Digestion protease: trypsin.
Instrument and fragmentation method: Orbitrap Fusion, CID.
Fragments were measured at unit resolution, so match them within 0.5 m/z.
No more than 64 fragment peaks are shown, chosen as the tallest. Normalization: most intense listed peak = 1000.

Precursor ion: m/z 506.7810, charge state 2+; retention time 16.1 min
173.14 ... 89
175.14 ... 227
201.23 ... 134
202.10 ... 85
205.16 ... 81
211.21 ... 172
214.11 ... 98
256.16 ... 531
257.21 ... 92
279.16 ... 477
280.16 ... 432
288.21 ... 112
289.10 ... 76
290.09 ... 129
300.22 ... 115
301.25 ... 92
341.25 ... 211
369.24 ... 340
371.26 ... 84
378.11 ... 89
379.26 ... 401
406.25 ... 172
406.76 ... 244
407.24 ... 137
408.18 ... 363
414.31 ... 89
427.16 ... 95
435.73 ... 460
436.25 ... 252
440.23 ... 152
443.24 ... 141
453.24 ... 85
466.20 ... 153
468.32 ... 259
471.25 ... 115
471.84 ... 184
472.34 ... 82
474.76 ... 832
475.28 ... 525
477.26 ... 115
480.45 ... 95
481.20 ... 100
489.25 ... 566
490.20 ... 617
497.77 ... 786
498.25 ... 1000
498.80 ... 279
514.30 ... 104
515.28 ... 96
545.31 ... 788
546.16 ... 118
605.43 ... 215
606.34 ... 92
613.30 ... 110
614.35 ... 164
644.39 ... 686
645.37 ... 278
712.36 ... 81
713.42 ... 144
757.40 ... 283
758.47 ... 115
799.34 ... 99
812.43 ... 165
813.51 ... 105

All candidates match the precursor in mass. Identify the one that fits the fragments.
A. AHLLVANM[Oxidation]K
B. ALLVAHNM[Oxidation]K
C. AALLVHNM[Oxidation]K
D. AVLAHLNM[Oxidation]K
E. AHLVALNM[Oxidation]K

Option C: AALLVHNM[Oxidation]K.

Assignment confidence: confident, 99%
Fragment matches:
498.25: prec-H2O^2
545.31: y4
644.39: y5
256.16: b3
435.73: y7^2
379.26: y6^2
408.18: y3
369.24: b4
757.40: y6
645.37: y5 13C
468.32: b5
605.43: b6
546.16: y4 13C
758.47: y6 13C
471.25: y8^2
606.34: b6 13C